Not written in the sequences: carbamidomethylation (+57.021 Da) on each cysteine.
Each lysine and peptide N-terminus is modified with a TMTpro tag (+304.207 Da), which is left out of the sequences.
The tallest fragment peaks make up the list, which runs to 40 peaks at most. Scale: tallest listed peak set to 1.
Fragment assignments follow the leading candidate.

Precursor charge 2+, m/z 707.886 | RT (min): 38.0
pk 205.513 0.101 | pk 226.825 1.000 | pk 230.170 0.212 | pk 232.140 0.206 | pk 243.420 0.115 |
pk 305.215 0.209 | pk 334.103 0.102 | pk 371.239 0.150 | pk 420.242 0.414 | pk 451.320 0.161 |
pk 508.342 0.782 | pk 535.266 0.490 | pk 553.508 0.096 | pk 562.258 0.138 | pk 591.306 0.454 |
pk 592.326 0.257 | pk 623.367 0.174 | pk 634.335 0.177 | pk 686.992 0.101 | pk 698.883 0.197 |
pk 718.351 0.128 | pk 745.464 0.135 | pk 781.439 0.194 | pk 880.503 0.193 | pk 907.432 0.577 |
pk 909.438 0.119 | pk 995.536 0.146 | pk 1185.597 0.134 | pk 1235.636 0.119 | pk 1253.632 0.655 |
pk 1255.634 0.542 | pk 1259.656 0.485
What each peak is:
451.320 → y1 +K
508.342 → y2 +G
623.367 → y3 +D
781.439 → y5 +GT
880.503 → y6 +V
995.536 → y7 +D
420.242 → b1 +D
535.266 → b2 +D
634.335 → b3 +V
907.432 → b6 +GTD
698.883 → precursor-H2O++
305.215 → tag ion
Proposed peptide: DDVGTDGK
How sure: confident, 99%
Other contenders: none
Modifications: only the fixed ones
Explained intensity: 41%
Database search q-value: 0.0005
Protein: VWFA domain-containing protein (Bd0625, Q6MQ58)
Protein positions: 51-58
Precursor neutral mass: 1413.757 Da

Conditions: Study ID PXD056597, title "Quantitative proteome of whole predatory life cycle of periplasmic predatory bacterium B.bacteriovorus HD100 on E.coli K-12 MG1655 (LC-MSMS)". The sample material stems from Bdellovibrio bacteriovorus HD100. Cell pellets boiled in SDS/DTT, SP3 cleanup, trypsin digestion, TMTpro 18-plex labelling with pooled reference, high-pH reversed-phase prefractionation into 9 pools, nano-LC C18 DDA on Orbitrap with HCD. Recorded for this sample: strain: HD100 and K-12 MG1655; material: cell pellet; genotype: wild type; medium: Ca/HEPES buffer. Peptides were produced with trypsin as the protease. The peptides were measured on Orbitrap Fusion Lumos.